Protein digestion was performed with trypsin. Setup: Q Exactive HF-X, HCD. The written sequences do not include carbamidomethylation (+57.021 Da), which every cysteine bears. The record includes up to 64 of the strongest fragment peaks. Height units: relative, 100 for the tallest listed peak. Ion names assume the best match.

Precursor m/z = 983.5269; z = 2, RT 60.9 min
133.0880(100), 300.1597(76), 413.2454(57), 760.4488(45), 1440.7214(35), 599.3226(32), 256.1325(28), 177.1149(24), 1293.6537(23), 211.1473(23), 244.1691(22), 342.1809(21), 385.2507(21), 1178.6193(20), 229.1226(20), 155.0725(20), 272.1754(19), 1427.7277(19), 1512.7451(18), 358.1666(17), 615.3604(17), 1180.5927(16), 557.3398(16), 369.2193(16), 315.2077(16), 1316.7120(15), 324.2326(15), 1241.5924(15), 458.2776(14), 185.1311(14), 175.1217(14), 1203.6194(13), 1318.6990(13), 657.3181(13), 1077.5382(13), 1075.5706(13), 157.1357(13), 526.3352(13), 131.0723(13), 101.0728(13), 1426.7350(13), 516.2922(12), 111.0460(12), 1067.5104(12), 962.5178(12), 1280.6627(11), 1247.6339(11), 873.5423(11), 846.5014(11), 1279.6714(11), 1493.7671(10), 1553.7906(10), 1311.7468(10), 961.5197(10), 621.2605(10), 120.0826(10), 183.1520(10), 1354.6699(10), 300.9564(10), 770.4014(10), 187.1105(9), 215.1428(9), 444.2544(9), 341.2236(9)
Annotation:
244.17 → y2 +PK
315.21 → y3 +A
444.25 → y4 +E
557.34 → y5 +L
1178.62 → y11
1293.65 → y12 +D
1440.72 → y13 +F
185.13 → b2 +AI
300.16 → b3 +D
413.25 → b4 +L
526.34 → b5 +L
157.14 → a2
385.25 → a4
120.08 → Imm-F
Candidates, best first:
* AIDLLFDGSNYTVLEAPK, probability 99%
Modifications: none | Molecular formula: C90H140N20O29 | Share of listed intensity explained: 29% | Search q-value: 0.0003 | Residues the ladder does not order: A1-I2, G8-V13, P17-K18